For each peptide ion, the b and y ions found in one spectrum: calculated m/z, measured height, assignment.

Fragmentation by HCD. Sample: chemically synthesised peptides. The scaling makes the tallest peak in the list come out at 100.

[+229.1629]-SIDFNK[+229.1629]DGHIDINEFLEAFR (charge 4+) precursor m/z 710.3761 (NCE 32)
175.119 Th / 5 "y1", 322.187 Th / 3 "y2", 393.224 Th / 10 "y3", 491.601 Th / 41 "b9+++", 522.267 Th / 14 "y4", 529.296 Th / 11 "b10+++", 545.313 Th / 11 "b3", 567.638 Th / 100 "b11+++",
582.345 Th / 4 "b6++", 605.333 Th / 11 "b12+++", 635.351 Th / 15 "y5", 639.858 Th / 25 "b7++", 643.347 Th / 16 "b13+++", 668.369 Th / 27 "b8++", 686.362 Th / 21 "b14+++", 692.382 Th / 1 "b4",
735.384 Th / 5 "b15+++", 736.899 Th / 17 "b9++", 765.397 Th / 2 "y17+++", 780.894 Th / 2 "y13++", 782.420 Th / 13 "y6", 793.441 Th / 2 "b10++", 850.954 Th / 7 "b11++", 907.496 Th / 1 "b12++",
911.462 Th / 7 "y7", 1025.505 Th / 11 "y8", 1138.589 Th / 4 "y9", 1253.616 Th / 6 "y10", 1366.700 Th / 1 "y11"

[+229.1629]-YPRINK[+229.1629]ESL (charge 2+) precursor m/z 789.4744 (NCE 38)
393.234 Th / 100 "b1", 544.835 Th / 6 "y7++", 593.361 Th / 52 "y8++", 615.890 Th / 12 "b6++", 646.387 Th / 17 "b3", 680.411 Th / 66 "b7++", 705.434 Th / 13 "y4", 723.927 Th / 36 "b8++",
759.471 Th / 19 "b4", 819.477 Th / 22 "y5", 873.514 Th / 17 "b5", 932.561 Th / 24 "y6", 1185.715 Th / 41 "y8"

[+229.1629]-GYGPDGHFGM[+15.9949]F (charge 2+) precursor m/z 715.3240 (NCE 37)
166.086 Th / 3 "y1", 287.192 Th / 10 "b1", 313.122 Th / 8 "y2", 370.143 Th / 6 "y3", 450.255 Th / 12 "b2", 457.222 Th / 81 "b7++", 507.276 Th / 18 "b3", 530.756 Th / 21 "b8++",
559.267 Th / 45 "b9++", 632.785 Th / 5 "b10++", 711.292 Th / 2 "y6", 719.356 Th / 56 "b5", 776.378 Th / 100 "b6", 913.437 Th / 21 "b7", 1060.505 Th / 2 "b8"

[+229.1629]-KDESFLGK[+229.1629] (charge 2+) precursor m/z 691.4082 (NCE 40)
376.276 Th / 56 "y1", 433.297 Th / 84 "y2", 473.292 Th / 100 "b2", 546.381 Th / 39 "y3", 602.335 Th / 43 "b3", 689.367 Th / 46 "b4", 693.450 Th / 14 "y4", 780.482 Th / 15 "y5",
836.435 Th / 32 "b5", 909.524 Th / 23 "y6", 949.519 Th / 13 "b6", 1006.541 Th / 8 "b7", 1024.551 Th / 18 "y7"

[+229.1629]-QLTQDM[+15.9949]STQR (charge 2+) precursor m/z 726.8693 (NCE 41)
175.119 Th / 58 "y1", 303.178 Th / 63 "y2", 358.229 Th / 100 "b1", 404.225 Th / 25 "y3", 471.313 Th / 48 "b2", 491.257 Th / 23 "y4", 572.361 Th / 37 "b3", 638.293 Th / 11 "y5",
700.419 Th / 25 "b4", 815.446 Th / 94 "b5", 962.481 Th / 4 "b6"

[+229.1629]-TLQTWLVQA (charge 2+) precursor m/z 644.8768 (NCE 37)
159.095 Th / 73 "imm(W)", 218.114 Th / 25 "y2", 317.182 Th / 6 "y3", 331.218 Th / 10 "b1", 444.302 Th / 18 "b2", 572.361 Th / 46 "b3", 673.408 Th / 100 "b4", 859.488 Th / 71 "b5",
972.572 Th / 43 "b6", 1071.640 Th / 8 "b7"

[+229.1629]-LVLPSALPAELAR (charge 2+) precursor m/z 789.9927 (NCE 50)
175.119 Th / 39 "y1", 246.156 Th / 5 "y2", 343.254 Th / 100 "b1", 359.240 Th / 11 "y3", 442.323 Th / 46 "b2", 488.283 Th / 2 "y4", 555.407 Th / 25 "b3", 559.320 Th / 1 "y5",
656.373 Th / 8 "y6", 739.492 Th / 7 "b5", 769.457 Th / 2 "y7", 810.529 Th / 5 "b6", 840.494 Th / 1 "y8", 923.613 Th / 2 "b7", 927.526 Th / 1 "y9", 1024.579 Th / 3 "y10"

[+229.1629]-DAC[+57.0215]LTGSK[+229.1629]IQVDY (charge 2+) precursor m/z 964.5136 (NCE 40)
182.081 Th / 4 "y1", 297.108 Th / 3 "y2", 345.197 Th / 100 "b1", 416.234 Th / 34 "b2", 576.265 Th / 62 "b3", 646.358 Th / 42 "b8++", 689.349 Th / 24 "b4", 702.900 Th / 22 "b9++",
766.929 Th / 20 "b10++", 790.397 Th / 19 "b5", 816.463 Th / 4 "b11++", 847.418 Th / 13 "b6", 873.977 Th / 11 "b12++", 934.450 Th / 12 "b7", 994.577 Th / 4 "y6", 1138.631 Th / 4 "y8",
1239.678 Th / 3 "y9", 1352.762 Th / 1 "y10"

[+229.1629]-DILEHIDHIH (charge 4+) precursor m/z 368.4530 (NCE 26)
156.077 Th / 64 "y1", 203.614 Th / 4 "y3++", 257.801 Th / 8 "y6+++", 269.161 Th / 11 "y2", 300.816 Th / 1 "y7+++", 317.669 Th / 4 "y5++", 338.510 Th / 7 "y8+++", 345.197 Th / 84 "b1",
386.198 Th / 40 "y6++", 406.220 Th / 7 "y3", 419.237 Th / 3 "b5++", 450.720 Th / 29 "y7++", 458.281 Th / 100 "b2", 507.262 Th / 16 "y8++", 521.247 Th / 11 "y4", 533.293 Th / 4 "b7++",
571.365 Th / 10 "b3", 634.331 Th / 11 "y5", 700.408 Th / 3 "b4", 771.390 Th / 2 "y6"

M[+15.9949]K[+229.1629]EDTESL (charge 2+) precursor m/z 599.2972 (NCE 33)
132.102 Th / 31 "y1", 219.134 Th / 100 "y2", 375.189 Th / 41 "b4++", 425.713 Th / 61 "b5++", 449.224 Th / 21 "y4", 490.234 Th / 34 "b6++", 505.301 Th / 45 "b2", 533.750 Th / 34 "b7++",
634.343 Th / 37 "b3", 749.370 Th / 43 "b4", 850.418 Th / 30 "b5", 979.460 Th / 54 "b6"

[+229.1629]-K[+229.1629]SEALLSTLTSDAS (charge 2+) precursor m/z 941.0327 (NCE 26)
177.087 Th / 2 "y2", 292.114 Th / 1 "y3", 379.146 Th / 3 "y4", 480.194 Th / 7 "y5", 587.428 Th / 4 "b1", 593.278 Th / 3 "y6", 594.374 Th / 17 "b7++", 644.897 Th / 41 "b8++",
674.460 Th / 1 "b2", 694.325 Th / 2 "y7", 701.440 Th / 49 "b9++", 751.963 Th / 56 "b10++", 781.357 Th / 2 "y8", 795.479 Th / 10 "b11++", 803.503 Th / 3 "b3", 852.993 Th / 100 "b12++",
874.540 Th / 6 "b4", 888.511 Th / 55 "b13++", 987.624 Th / 6 "b5", 1100.708 Th / 8 "b6", 1187.740 Th / 4 "b7", 1288.788 Th / 2 "b8", 1401.872 Th / 2 "b9"

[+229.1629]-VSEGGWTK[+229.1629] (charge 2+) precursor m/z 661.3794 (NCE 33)
329.239 Th / 100 "b1", 376.276 Th / 54 "y1", 416.271 Th / 28 "b2", 477.323 Th / 40 "y2", 545.313 Th / 51 "b3", 602.335 Th / 16 "b4", 659.356 Th / 22 "b5", 663.403 Th / 14 "y3",
720.424 Th / 16 "y4", 777.446 Th / 56 "y5", 845.435 Th / 21 "b6", 906.488 Th / 21 "y6", 946.483 Th / 13 "b7", 993.520 Th / 80 "y7"

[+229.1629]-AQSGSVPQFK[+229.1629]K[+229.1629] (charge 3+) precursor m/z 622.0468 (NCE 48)
301.207 Th / 81 "b1", 367.270 Th / 3 "y2++", 376.276 Th / 74 "y1", 429.266 Th / 52 "b2", 440.805 Th / 4 "y3++", 504.834 Th / 4 "y4++", 516.298 Th / 23 "b3", 553.360 Th / 25 "y5++",
573.319 Th / 52 "b4", 660.351 Th / 100 "b5", 733.534 Th / 11 "y2", 759.420 Th / 31 "b6", 880.602 Th / 9 "y3", 984.531 Th / 3 "b8", 1008.661 Th / 4 "y4", 1105.713 Th / 18 "y5"

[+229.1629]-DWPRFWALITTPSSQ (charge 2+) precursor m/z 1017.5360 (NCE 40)
147.076 Th / 56 "y1", 234.108 Th / 72 "y2", 321.140 Th / 19 "y3", 345.197 Th / 100 "b1", 418.193 Th / 63 "y4", 519.241 Th / 6 "y5", 531.276 Th / 39 "b2", 594.811 Th / 55 "b7++",
628.329 Th / 5 "b3", 651.353 Th / 82 "b8++", 707.895 Th / 30 "b9++", 758.419 Th / 16 "b10++", 784.430 Th / 10 "b4", 808.943 Th / 3 "b11++", 931.499 Th / 5 "b5", 1117.578 Th / 5 "b6",
1188.615 Th / 17 "b7", 1301.699 Th / 20 "b8", 1414.783 Th / 7 "b9"